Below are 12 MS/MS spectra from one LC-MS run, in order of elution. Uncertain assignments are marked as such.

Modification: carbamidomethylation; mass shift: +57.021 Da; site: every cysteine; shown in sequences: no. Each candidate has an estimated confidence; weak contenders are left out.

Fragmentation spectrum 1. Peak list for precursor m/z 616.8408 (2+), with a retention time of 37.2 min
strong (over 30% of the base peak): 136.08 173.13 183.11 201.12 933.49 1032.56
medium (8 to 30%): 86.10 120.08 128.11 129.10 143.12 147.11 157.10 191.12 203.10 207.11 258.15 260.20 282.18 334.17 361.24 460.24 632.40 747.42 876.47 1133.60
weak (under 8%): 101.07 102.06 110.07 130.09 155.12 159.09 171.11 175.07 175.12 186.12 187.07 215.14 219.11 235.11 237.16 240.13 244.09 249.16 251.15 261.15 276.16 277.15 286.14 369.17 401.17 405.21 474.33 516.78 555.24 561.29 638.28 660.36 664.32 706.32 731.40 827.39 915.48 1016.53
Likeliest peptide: VTVGEDGTITIK 0.75
Fragment matches: y1+ 147.11, y2+ 260.20, y3+ 361.24, y4+ 474.33, y6+ 632.40, y7+ 747.42, y8+ 876.47, y9+ 933.49, y10+ 1032.56, y10++ 516.78, y11+ 1133.60, b2+ 201.12, y1-H2O+ 129.10, y1-NH3+ 130.09, y9-H2O+ 915.48, b2-H2O+ 183.11, b3-H2O+ 282.18, a2+ 173.13, int. VG 157.10, int. GE 187.07, int. TI 215.14, int. TVG-H2O 240.13, int. TVG 258.15, int. VGE 286.14, int. VGED 401.17, imm. L/I 86.10, imm. E 102.06

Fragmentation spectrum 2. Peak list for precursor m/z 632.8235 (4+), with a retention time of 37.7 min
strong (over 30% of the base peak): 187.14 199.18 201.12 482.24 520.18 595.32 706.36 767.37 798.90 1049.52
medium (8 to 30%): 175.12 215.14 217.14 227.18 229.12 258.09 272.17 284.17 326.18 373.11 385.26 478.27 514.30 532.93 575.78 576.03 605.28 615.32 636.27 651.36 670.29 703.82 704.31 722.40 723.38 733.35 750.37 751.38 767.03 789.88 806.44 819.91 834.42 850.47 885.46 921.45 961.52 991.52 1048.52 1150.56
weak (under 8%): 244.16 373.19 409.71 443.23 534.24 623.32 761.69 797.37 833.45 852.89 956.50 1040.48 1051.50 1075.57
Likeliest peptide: IIPCDFIAPAESHNPISSGVHHK picked at isotope +2 0.90
Fragment matches: y2+ 284.17, y7+ 751.38, y9+ 961.52, y10+ 1075.57, y14++ 750.37, y15++ 798.90, y15+++ 532.93, y16++ 834.42, y21+++ 767.37, y21++++ 575.78, b2+ 227.18, a2+ 199.18, int. PCDF 520.18, int. PCDFIA 704.31, y21++++ isotope 576.03

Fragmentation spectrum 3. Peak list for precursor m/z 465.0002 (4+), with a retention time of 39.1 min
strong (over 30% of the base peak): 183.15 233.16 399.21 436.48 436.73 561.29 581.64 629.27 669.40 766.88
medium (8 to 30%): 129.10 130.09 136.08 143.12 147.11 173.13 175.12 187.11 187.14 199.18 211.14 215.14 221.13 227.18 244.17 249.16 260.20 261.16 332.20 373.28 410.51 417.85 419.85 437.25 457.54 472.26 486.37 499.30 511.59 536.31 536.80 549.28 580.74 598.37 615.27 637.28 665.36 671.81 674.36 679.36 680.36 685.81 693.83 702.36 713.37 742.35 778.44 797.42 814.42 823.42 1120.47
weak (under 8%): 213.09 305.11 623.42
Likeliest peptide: IPLEDRDYCAHLLLK picked at isotope +1 0.99
Fragment matches: y1+ 147.11, y2+ 260.20, y3+ 373.28, y3++ 187.14, y4+ 486.37, y5+ 623.42, y11++ 702.36, y12++ 766.88, y12+++ 511.59, y13++ 823.42, y13+++ 549.28, y14+++ 581.64, y14++++ 436.48, b2+ 211.14, b11++ 685.81, b11+++ 457.54, b12++ 742.35, y1-H2O+ 129.10, y1-NH3+ 130.09, y13-H2O++ 814.42, a2+ 183.15, imm. Y 136.08, y14++++ isotope 436.73

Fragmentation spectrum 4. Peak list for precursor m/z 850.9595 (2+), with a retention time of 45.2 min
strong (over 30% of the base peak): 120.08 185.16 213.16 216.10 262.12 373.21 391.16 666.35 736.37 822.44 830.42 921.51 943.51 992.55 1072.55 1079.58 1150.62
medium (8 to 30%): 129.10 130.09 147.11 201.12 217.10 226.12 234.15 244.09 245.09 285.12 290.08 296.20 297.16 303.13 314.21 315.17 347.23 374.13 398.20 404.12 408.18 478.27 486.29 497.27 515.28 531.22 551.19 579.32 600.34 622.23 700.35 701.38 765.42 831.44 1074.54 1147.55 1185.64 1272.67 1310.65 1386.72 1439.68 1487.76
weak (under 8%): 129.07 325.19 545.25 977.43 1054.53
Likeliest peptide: IVTNSIEIETNLPEK picked at isotope +1 0.99
Fragment matches: y1+ 147.11, y3+ 373.21, y4+ 486.29, y5+ 600.34, y6+ 701.38, y7+ 830.42, y8+ 943.51, y9+ 1072.55, y10+ 1185.64, y11+ 1272.67, y12+ 1386.72, y13+ 1487.76, b2+ 213.16, b3+ 314.21, b5+ 515.28, y1-H2O+ 129.10, y1-NH3+ 130.09, b3-H2O+ 296.20, b5-H2O+ 497.27, a2+ 185.16, int. TNS-H2O 285.12, int. VTN-H2O 297.16, int. TNS 303.13, int. VTN 315.17, int. NLP 325.19

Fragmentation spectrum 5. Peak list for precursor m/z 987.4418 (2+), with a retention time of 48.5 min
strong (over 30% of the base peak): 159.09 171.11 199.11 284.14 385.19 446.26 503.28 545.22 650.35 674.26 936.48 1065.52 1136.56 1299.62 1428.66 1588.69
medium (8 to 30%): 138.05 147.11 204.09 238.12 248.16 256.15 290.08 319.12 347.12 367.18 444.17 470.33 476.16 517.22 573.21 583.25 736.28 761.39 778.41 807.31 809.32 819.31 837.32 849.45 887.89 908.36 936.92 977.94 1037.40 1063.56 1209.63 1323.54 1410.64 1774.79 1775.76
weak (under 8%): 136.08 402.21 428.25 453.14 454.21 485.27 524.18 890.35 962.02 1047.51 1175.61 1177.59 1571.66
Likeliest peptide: TPWCEYAESAQFGPTTK picked at isotope +1 0.99
Fragment matches: y1+ 147.11, y2+ 248.16, y4+ 446.26, y5+ 503.28, y6+ 650.35, y7+ 778.41, y8+ 849.45, y9+ 936.48, y10+ 1065.52, y11+ 1136.56, y12+ 1299.62, y13+ 1428.66, y14+ 1588.69, y15+ 1774.79, y15++ 887.89, b2+ 199.11, b3+ 385.19, b4+ 545.22, b5+ 674.26, b6+ 837.32, b7+ 908.36, b8+ 1037.40, b11+ 1323.54, y4-H2O+ 428.25, y5-H2O+ 485.27, y7-NH3+ 761.39, y10-H2O+ 1047.51, y13-H2O+ 1410.64, y14-NH3+ 1571.66, b3-H2O+ 367.18, b6-H2O+ 819.31, b7-H2O+ 890.35, a2+ 171.11, a4+ 517.22, precursor-H2O++ 977.94, int. PW-CO 256.15, int. PW 284.14, int. CE 290.08, int. WC-CO 319.12, int. WC 347.12, int. PWC 444.17, int. CEY 453.14, int. WCE 476.16, int. CEYA 524.18, int. PWCE 573.21, int. PWCEY 736.28, int. PWCEYA 807.31, imm. Y 136.08, imm. W 159.09

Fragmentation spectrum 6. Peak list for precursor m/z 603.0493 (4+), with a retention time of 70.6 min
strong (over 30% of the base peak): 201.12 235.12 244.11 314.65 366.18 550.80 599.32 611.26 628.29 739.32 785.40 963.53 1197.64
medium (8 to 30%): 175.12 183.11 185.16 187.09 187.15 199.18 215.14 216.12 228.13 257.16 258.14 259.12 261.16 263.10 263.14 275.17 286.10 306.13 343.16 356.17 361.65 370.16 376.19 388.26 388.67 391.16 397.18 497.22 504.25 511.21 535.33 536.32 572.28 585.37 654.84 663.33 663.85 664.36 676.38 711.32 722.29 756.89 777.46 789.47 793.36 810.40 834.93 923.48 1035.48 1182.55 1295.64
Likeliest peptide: DIHMNQVGWEPHWLEFLQK picked at isotope +2 0.99
Fragment matches: y2+ 275.17, y3+ 388.26, y4+ 535.33, y5+ 664.36, y6+ 777.46, y7+ 963.53, y8++ 550.80, y9+ 1197.64, y9++ 599.32, y10++ 663.85, y11++ 756.89, y12++ 785.40, y13++ 834.93, b3+ 366.18, b4+ 497.22, b5+ 611.26, b5++ 306.13, b6+ 739.32, b6++ 370.16, y2-H2O+ 257.16, y2-NH3+ 258.14, y10-H2O++ 654.84, b6-NH3+ 722.29, b6-NH3++ 361.65, a2+ 201.12, a6+ 711.32, int. GW-CO 216.12, int. QV 228.13, int. PH 235.12, int. GW 244.11, int. FL 261.16, int. HMNQ 511.21, int. PHWLE 663.33, int. PHWLEF 810.40

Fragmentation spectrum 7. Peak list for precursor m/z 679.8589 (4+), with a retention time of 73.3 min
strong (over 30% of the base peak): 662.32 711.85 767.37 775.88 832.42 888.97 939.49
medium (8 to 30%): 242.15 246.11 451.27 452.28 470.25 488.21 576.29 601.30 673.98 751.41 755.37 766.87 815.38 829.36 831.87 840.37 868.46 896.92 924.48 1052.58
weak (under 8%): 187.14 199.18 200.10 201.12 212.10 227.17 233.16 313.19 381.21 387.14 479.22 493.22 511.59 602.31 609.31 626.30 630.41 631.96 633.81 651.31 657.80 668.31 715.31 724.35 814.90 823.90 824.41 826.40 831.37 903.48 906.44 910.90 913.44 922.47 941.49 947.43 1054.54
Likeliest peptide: LPNFEPGLAILQVGDREDSNVYIR picked at isotope +1 0.98
Fragment matches: y3+ 451.27, y6+ 751.41, y9++ 576.29, y10++ 633.81, y11++ 662.32, y12++ 711.85, y13++ 775.88, y14++ 832.42, y15++ 888.97, y16++ 924.48, b5+ 601.30, b7+ 755.37, b8+ 868.46, b9+ 939.49, b10+ 1052.58, y13-H2O++ 766.87, y13-NH3++ 767.37, b9-NH3+ 922.47, int. IL-CO 199.18, int. PN 212.10, int. IL 227.17, int. LQ 242.15, int. PGLAI 452.28, int. REDS 488.21

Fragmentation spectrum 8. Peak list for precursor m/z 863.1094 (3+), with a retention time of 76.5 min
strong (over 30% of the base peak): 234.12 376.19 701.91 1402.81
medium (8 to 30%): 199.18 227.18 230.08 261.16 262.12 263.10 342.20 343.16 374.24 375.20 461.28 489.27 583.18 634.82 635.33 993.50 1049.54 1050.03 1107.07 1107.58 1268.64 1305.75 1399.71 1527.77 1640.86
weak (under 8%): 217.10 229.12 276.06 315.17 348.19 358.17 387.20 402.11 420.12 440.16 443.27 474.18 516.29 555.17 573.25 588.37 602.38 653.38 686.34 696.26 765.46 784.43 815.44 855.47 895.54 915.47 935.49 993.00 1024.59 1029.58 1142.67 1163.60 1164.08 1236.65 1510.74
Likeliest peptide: FDLIIDCSGYPPAIEHAVTILNK picked at isotope +1 0.90
Fragment matches: y2+ 261.16, y3+ 374.24, y5+ 588.37, y8+ 895.54, y9+ 1024.59, y12+ 1305.75, y12++ 653.38, y13+ 1402.81, y13++ 701.91, y16++ 855.47, y17++ 935.49, y18++ 993.00, y19++ 1049.54, b2+ 263.10, b3+ 376.19, b4+ 489.27, b20++ 1107.07, b21++ 1163.60, a3+ 348.19, a4+ 461.28, int. LI-CO 199.18, int. LI 227.18, int. DL 229.12, int. DC 276.06, int. DLI 342.20, int. DCSG 420.12, y18++ isotope 993.50, y19++ isotope 1050.03

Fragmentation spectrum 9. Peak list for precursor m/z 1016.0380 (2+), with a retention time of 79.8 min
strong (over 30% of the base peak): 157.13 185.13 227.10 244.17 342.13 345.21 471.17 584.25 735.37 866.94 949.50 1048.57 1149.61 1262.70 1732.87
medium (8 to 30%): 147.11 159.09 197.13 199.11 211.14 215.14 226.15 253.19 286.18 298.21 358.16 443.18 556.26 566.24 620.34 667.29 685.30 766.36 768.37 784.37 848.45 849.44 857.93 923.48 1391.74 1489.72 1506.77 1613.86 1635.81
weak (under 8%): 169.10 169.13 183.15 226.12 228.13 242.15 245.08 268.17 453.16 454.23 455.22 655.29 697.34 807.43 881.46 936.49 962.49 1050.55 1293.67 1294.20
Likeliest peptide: ALLPEDELTVTIDQFTPK picked at isotope +1 0.99
Fragment matches: y1+ 147.11, y2+ 244.17, y3+ 345.21, y5+ 620.34, y6+ 735.37, y7+ 848.45, y8+ 949.50, y9+ 1048.57, y10+ 1149.61, y11+ 1262.70, y12+ 1391.74, y13+ 1506.77, y14+ 1635.81, y15+ 1732.87, y15++ 866.94, y16++ 923.48, b2+ 185.13, b3+ 298.21, b7+ 768.37, b8+ 881.46, y2-H2O+ 226.15, y15-H2O++ 857.93, a2+ 157.13, int. LP-CO 183.15, int. LT-H2O 197.13, int. TP 199.11, int. LP 211.14, int. LT 215.14, int. PE 227.10, int. ED 245.08, int. PED 342.13, int. DEL 358.16, int. LPED 455.22, int. PEDE 471.17, int. PEDEL 584.25, int. PEDELT 685.30

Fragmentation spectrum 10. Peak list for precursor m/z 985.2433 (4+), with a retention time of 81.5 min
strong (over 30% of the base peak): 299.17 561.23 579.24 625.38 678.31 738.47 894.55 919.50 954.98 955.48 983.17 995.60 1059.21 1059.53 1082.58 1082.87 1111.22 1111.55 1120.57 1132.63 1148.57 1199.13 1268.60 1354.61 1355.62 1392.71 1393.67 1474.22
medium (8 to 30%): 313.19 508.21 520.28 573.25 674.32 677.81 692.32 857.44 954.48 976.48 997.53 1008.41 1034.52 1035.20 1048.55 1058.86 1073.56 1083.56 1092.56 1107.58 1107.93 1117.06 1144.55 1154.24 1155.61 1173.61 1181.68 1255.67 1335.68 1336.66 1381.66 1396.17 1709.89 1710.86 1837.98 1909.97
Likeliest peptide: GDAYTALANIYNCISSQEKPITTDEWTGVIHTVLR picked at isotope +1 0.85
Fragment matches: y5+ 625.38, y5++ 313.19, y6+ 738.47, y8+ 894.55, y9+ 995.60, y10+ 1181.68, y16+ 1837.98, y16++ 919.50, y20++ 1155.61, y21++ 1199.13, y22++ 1255.67, y23++ 1335.68, y24++ 1392.71, y25++ 1474.22, y25+++ 983.17, y27+++ 1058.86, b5+ 508.21, b6+ 579.24, b7+ 692.32, b6-H2O+ 561.23, b7-H2O+ 674.32, int. LAN 299.17

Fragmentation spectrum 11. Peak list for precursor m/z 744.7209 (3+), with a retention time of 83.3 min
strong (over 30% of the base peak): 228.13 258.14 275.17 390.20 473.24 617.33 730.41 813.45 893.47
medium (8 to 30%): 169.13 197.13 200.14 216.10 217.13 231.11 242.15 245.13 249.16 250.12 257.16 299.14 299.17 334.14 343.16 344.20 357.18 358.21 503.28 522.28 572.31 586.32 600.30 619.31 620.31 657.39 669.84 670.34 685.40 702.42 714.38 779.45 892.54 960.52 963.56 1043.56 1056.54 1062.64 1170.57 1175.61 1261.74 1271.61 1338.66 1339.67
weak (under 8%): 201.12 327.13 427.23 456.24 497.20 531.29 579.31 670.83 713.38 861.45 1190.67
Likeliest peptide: VPFLDLQFTNYYLNLDQK picked at isotope +1 0.99
Fragment matches: y2+ 275.17, y3+ 390.20, y4+ 503.28, y5+ 617.33, y6+ 730.41, y7+ 893.47, y8+ 1056.54, y9+ 1170.57, b2+ 197.13, b3+ 344.20, b5+ 572.31, b6+ 685.40, b7+ 813.45, b8+ 960.52, b10+ 1175.61, b11+ 1338.66, y2-H2O+ 257.16, y2-NH3+ 258.14, y5-NH3+ 600.30, y6-NH3+ 713.38, b9-H2O+ 1043.56, a2+ 169.13, int. LN-CO 200.14, int. TN 216.10, int. PF-CO 217.13, int. LN 228.13, int. LQ 242.15, int. PF 245.13, int. YY-CO 299.14, int. YY 327.13, int. NLD 343.16, int. DLQ 357.18, int. PFL 358.21, int. LNLD 456.24, int. PFLD 473.24, int. PFLDL 586.32, int. PFLDLQ 714.38, b11+ isotope 1339.67

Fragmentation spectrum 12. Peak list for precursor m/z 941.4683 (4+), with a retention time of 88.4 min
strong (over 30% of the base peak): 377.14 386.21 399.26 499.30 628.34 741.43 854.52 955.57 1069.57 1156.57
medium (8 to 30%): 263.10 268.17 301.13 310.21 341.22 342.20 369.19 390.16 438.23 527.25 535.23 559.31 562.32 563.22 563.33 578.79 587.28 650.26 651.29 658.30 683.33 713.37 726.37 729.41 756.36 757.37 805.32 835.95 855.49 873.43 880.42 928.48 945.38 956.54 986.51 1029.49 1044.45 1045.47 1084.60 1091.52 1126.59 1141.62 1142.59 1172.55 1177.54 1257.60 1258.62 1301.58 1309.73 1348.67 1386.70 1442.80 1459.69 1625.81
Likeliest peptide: DFNWSPTDNVVAYWVAEDKDVPASVTLLELPNR picked at isotope +2 0.85; or DFNWSPTDN(deam)VVAYWVAEDKDVPASVTLLELPNR picked at isotope +1 0.05
A deamidated peptide is hard to tell from a heavier isotope of the unmodified one.
Fragment matches (best match): y3+ 386.21, y4+ 499.30, y5+ 628.34, y6+ 741.43, y7+ 854.52, y8+ 955.57, y12+ 1309.73, y20++ 1126.59, b2+ 263.10, b3+ 377.14, b4+ 563.22, b5+ 650.26, y3-NH3+ 369.19, y10-H2O++ 562.32, b8-H2O+ 945.38, b23-H2O++ 1301.58, a4+ 535.23, int. VPA 268.17, int. NW 301.13, int. PTDNV 527.25

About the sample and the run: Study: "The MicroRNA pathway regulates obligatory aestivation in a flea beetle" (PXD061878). Sampled organism(s): Psylliodes chrysocephalus. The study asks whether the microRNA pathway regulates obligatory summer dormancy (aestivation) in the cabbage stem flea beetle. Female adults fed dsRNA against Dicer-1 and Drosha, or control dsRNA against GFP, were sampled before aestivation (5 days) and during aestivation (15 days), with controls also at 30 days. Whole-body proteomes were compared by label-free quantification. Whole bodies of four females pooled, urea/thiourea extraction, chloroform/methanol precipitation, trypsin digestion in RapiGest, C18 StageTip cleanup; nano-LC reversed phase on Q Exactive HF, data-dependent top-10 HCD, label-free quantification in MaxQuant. enzyme=trypsin. Peptides were fragmented with HCD.